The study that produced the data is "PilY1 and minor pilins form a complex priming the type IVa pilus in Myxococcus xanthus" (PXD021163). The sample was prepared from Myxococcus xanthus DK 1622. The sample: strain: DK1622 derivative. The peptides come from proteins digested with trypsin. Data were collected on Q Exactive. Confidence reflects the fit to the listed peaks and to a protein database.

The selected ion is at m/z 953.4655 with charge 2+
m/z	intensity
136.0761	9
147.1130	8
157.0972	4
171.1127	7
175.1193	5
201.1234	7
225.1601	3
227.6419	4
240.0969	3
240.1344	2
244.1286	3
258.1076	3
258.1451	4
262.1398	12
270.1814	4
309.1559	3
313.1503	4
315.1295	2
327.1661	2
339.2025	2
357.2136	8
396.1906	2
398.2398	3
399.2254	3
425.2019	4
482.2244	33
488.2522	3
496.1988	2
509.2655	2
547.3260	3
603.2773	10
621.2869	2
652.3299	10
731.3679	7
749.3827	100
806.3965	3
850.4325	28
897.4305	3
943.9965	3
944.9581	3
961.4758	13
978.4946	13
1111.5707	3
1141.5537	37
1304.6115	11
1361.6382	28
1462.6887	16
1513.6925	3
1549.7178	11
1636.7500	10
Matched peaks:
- 147.1130: y1 +K
- 262.1398: y2 +D
- 425.2019: y3 +Y
- 482.2244: y4 +G
- 652.3299: y6 +GI
- 749.3827: y7 +P
- 850.4325: y8 +T
- 978.4946: y9 +Q
- 1141.5537: y10 +Y
- 1304.6115: y11 +Y
- 1361.6382: y12 +G
- 1462.6887: y13 +T
- 1549.7178: y14 +S
- 1636.7500: y15 +S
- 157.0972: b2 +VG
- 270.1814: b3 +L
- 357.2136: b4 +S
- 244.1286: y2-H2O
- 731.3679: y7-H2O
- 339.2025: b4-H2O
- 944.9581: parent-NH3(2+)
- 171.1127: int. GL
- 201.1234: int. LS
- 240.1344: int. GLS-H2O
- 258.1451: int. GLS
- 309.1559: int. QTP-H2O
- 327.1661: int. QTP
- 488.2522: int. PGIGY
- 603.2773: int. PGIGYD
- 136.0761: imm(Y)
Potential peptides: {"VGLSSTGYYQTPGIGYDK": "99%"}
Modifications: none
Calculated mass: 1904.9156 Da
Explained intensity: 85%
Cleavages seen: 15 of 17
Precursor neutral mass: 1904.916 Da